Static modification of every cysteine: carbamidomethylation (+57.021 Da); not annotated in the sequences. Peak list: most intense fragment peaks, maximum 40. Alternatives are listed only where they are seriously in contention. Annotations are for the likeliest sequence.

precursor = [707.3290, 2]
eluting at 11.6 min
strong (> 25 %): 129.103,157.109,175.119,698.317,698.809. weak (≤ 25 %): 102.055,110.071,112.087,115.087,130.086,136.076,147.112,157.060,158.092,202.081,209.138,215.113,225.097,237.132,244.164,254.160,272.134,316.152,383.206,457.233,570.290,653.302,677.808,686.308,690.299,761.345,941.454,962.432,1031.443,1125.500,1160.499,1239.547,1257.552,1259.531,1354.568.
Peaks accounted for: 175.119 -> y1+, 653.302 -> y7+, 1031.443 -> y10+, 1160.499 -> y11+, 1257.552 -> y12+, 254.160 -> b2+, 383.206 -> b3+, 761.345 -> b6+, 962.432 -> b9+, 1125.500 -> b10+, 1239.547 -> b12+, 157.109 -> y1-H2O+, 158.092 -> y1-NH3+, 215.113 -> y2-NH3+, 272.134 -> y3-NH3+, 237.132 -> b2-NH3+, 698.317 -> p-H2O++, 698.809 -> p-NH3++, 202.081 -> int. GSG, 102.055 -> immonium E, 112.087 -> immonium R-NH3, 136.076 -> immonium Y
Possible peptides:
* RPEQSYGSGYGGR: 99%
PTMs: none | Cleavages seen: 7 of 12 | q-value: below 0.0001 | Observed mass: 1412.643 Da | Order not shown by the fragments: Q4-Y6, G7-G9

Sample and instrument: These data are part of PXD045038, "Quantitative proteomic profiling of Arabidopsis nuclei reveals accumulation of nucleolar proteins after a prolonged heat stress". The sample analysed here came from Arabidopsis thaliana. The study asks how heat stress changes the nuclear proteome of Arabidopsis seedlings. Nuclei were isolated from 15-day-old Col-0 seedlings at 22 °C, after 37 °C for 4 h or 24 h, and after 24 h recovery at 22 °C, with three biological replicates each, and analysed by label-free quantification. Experimental condition: strain: Col-0; material: seedling nuclei; time: 15-day-old seedlings; medium: MS medium with 1% sucrose; extract: nuclear protein extract. The peptides come from proteins digested with trypsin. Source instrument: Q Exactive Plus.